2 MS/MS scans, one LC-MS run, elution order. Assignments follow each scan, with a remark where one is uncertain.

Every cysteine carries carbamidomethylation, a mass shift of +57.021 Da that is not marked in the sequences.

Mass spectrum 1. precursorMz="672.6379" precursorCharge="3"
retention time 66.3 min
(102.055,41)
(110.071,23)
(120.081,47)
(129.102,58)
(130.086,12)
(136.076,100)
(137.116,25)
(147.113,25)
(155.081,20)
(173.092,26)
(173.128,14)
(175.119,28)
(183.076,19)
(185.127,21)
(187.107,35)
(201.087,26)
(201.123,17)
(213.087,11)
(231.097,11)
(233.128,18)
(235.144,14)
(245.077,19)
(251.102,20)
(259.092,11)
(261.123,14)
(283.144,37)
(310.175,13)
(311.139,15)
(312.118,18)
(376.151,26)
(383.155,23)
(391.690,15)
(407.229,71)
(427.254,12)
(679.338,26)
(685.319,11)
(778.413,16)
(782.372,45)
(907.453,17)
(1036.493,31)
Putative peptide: EAEAMKATEDGTPYDPYK
Estimated probability: 90%
Peak identities:
(102.055,41) = a1+
(110.071,23) = ?
(120.081,47) = ?
(129.102,58) = y1-H2O+
(130.086,12) = y1-NH3+
(136.076,100) = imm(Y)
(137.116,25) = ?
(147.113,25) = y1+
(155.081,20) = ?
(173.092,26) = a2+
(173.128,14) = ?
(175.119,28) = ?
(183.076,19) = b2-H2O+
(185.127,21) = ?
(187.107,35) = ?
(201.087,26) = b2+
(201.123,17) = ?
(213.087,11) = internal DP
(231.097,11) = internal TE
(233.128,18) = internal PY-CO
(235.144,14) = ?
(245.077,19) = internal ED
(251.102,20) = ?
(259.092,11) = ?
(261.123,14) = internal PY
(283.144,37) = ?
(310.175,13) = y2+
(311.139,15) = ?
(312.118,18) = b3-H2O+
(376.151,26) = internal PYD
(383.155,23) = b4-H2O+
(391.690,15) = y6++
(407.229,71) = y3+
(427.254,12) = ?
(679.338,26) = ?
(685.319,11) = y5+
(778.413,16) = ?
(782.372,45) = y6+
(907.453,17) = ?
(1036.493,31) = ?

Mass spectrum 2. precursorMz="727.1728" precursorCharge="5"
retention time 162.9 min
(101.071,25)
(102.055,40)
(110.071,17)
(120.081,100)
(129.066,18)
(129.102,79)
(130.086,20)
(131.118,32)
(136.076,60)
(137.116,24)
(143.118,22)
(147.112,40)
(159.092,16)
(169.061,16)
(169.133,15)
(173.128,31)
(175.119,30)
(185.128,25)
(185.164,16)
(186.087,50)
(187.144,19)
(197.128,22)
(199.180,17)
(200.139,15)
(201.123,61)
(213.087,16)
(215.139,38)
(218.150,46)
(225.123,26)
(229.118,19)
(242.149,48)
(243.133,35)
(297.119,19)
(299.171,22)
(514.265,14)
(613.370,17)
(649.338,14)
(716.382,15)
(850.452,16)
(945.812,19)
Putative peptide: LQGQLEQGDDTAAERLEKVYEELRATGAAAAEAK
Estimated probability: 60%
Peak identities:
(101.071,25) = imm(Q)
(102.055,40) = imm(E)
(110.071,17) = ?
(120.081,100) = ?
(129.066,18) = ?
(129.102,79) = y1-H2O+
(130.086,20) = y1-NH3+
(131.118,32) = ?
(136.076,60) = imm(Y)
(137.116,24) = ?
(143.118,22) = ?
(147.112,40) = y1+
(159.092,16) = ?
(169.061,16) = ?
(169.133,15) = ?
(173.128,31) = ?
(175.119,30) = ?
(185.128,25) = ?
(185.164,16) = ?
(186.087,50) = ?
(187.144,19) = ?
(197.128,22) = ?
(199.180,17) = ?
(200.139,15) = y2-H2O+
(201.123,61) = y2-NH3+
(213.087,16) = ?
(215.139,38) = ?
(218.150,46) = y2+
(225.123,26) = b2-NH3+
(229.118,19) = ?
(242.149,48) = b2+
(243.133,35) = ?
(297.119,19) = ?
(299.171,22) = b3+
(514.265,14) = ?
(613.370,17) = ?
(649.338,14) = ?
(716.382,15) = ?
(850.452,16) = ?
(945.812,19) = y27+++

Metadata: The material is from Homo sapiens. Cleaved with trypsin. MS/MS fragmentation: HCD.